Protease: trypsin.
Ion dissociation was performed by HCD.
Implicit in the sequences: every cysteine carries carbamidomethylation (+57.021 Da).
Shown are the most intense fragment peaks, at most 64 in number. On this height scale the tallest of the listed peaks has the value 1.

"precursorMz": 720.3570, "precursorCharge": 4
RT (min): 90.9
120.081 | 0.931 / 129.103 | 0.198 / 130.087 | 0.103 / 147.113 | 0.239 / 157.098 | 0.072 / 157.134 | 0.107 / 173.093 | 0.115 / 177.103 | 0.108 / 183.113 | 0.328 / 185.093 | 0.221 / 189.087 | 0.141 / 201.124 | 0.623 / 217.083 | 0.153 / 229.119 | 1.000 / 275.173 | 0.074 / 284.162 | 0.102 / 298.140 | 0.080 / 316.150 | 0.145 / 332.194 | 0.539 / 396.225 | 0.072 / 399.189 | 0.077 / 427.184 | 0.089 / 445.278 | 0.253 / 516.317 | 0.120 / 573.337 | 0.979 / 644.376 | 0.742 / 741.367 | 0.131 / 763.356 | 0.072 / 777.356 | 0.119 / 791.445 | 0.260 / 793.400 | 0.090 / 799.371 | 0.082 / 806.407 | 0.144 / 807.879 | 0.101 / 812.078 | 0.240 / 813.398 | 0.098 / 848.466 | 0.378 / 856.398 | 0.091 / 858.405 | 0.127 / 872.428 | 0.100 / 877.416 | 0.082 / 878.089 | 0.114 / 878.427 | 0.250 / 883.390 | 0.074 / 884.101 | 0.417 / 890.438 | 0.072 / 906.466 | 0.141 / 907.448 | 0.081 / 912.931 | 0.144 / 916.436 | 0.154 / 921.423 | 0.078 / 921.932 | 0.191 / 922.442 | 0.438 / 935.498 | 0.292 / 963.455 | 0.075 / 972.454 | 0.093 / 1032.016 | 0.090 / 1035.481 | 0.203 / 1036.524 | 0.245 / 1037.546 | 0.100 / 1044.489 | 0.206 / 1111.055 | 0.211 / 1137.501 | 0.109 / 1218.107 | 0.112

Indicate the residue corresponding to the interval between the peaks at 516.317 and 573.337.
The difference is 57.020, which corresponds to glycine (G), residue mass 57.021.

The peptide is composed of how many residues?
Number of residues: 30.

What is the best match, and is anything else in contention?
IDSEGGVSANHTSRATSTATSGFAGAIGQK [99%]

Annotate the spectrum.
120.08 F immonium; 129.10 y(1)-H2O; 130.09 y(1)-NH3; 147.11 y(1); 157.10 GV internal; 173.09 AT internal; 189.09 TS internal; 201.12 a(2); 217.08 SE internal; 229.12 b(2); 275.17 y(2); 298.14 b(3)-H2O; 316.15 b(3); 332.19 y(3); 396.23 y(8)(2+); 427.18 b(4)-H2O; 445.28 y(4); 516.32 y(5); 573.34 y(6); 644.38 y(7); 791.45 y(8); 812.08 y(26)(3+); 848.47 y(9); 877.42 b(18)-H2O(2+); 884.10 y(28)(3+); 906.47 y(19)(2+); 912.93 b(19)-H2O(2+); 921.93 b(19)(2+); 922.44 y(29)(3+); 935.50 y(10); 963.46 b(20)-H2O(2+); 972.45 b(20)(2+); 1032.02 y(21)(2+); 1035.48 b(22)-H2O(2+); 1044.49 b(22)(2+); 1111.06 y(23)(2+)

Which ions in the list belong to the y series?
y1, y2, y3, y4, y5, y6, y7, y8, y9, y10, y19, y21, y23, y26, y28 and y29.